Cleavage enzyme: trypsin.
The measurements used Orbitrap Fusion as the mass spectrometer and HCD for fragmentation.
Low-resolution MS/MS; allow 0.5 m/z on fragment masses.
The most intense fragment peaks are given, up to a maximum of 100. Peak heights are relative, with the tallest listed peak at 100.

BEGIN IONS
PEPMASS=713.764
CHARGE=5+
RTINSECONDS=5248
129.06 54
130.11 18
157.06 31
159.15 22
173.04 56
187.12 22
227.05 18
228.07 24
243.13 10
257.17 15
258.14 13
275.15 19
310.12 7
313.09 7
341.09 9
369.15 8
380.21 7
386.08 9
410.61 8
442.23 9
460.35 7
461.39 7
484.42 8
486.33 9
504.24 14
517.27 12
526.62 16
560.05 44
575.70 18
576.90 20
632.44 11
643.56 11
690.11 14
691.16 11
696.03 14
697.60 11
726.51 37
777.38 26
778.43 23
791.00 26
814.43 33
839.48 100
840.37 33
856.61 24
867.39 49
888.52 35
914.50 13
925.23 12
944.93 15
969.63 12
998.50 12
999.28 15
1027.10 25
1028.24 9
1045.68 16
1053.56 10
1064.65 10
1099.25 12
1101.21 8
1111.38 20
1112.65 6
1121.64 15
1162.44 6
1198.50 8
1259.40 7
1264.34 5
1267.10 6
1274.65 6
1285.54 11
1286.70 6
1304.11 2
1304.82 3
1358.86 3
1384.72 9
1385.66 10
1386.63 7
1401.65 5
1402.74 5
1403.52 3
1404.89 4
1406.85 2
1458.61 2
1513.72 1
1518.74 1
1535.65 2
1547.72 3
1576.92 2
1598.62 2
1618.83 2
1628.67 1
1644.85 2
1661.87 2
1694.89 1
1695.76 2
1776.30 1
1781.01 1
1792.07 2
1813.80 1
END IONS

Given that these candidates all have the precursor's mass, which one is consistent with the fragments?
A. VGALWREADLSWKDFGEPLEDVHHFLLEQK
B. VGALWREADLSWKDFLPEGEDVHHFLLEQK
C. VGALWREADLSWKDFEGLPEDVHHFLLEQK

VGALWREADLSWKDFLPEGEDVHHFLLEQK, candidate B. The b and y ion matches total 20 for A, 25 for B and 20 for C.

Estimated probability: 99%
Marked peaks: 275.15 = y2; 517.27 = y4; 777.38 = y6; 914.50 = y7; 575.70 = y9++; 726.51 = y12++; 791.00 = y13++; 839.48 = y14++; 969.63 = y16++; 1027.10 = y17++; 856.61 = y21+++; 157.06 = b2; 228.07 = b3; 341.09 = b4; 442.23 = b8++; 998.50 = b9; 1198.50 = b11; 1384.72 = b12; 814.43 = b14++; 944.93 = b16++; 257.17 = y2-H2O; 386.08 = y3-H2O; 1385.66 = b24-H2O++; 313.09 = a4; 129.06 = a2 or y1-H2O; 159.15 = immonium W